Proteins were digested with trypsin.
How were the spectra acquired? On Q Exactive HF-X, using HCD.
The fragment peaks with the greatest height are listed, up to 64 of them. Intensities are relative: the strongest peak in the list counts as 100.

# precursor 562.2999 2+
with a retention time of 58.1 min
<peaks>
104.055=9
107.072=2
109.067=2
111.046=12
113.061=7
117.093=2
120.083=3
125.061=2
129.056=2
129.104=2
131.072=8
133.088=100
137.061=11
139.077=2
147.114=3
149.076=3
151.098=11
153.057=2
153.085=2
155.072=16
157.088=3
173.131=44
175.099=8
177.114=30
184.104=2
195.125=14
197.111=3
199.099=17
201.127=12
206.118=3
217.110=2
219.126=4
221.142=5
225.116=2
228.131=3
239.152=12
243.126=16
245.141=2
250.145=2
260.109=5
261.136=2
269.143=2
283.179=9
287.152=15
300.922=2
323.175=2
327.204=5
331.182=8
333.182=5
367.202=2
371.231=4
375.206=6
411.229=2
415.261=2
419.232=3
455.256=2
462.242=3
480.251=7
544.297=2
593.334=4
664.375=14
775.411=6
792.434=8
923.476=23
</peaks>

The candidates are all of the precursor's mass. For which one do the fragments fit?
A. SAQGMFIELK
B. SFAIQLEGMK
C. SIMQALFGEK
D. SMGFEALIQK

Option C, SIMQALFGEK.

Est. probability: 99%
Peak annotations:
147.114,y1
333.182,y3
480.251,y4
593.334,y5
664.375,y6
792.434,y7
923.476,y8
462.242,y8++
201.127,b2
129.104,y1-H2O
775.411,y7-NH3
173.131,a2
104.055,imm. M
120.083,imm. F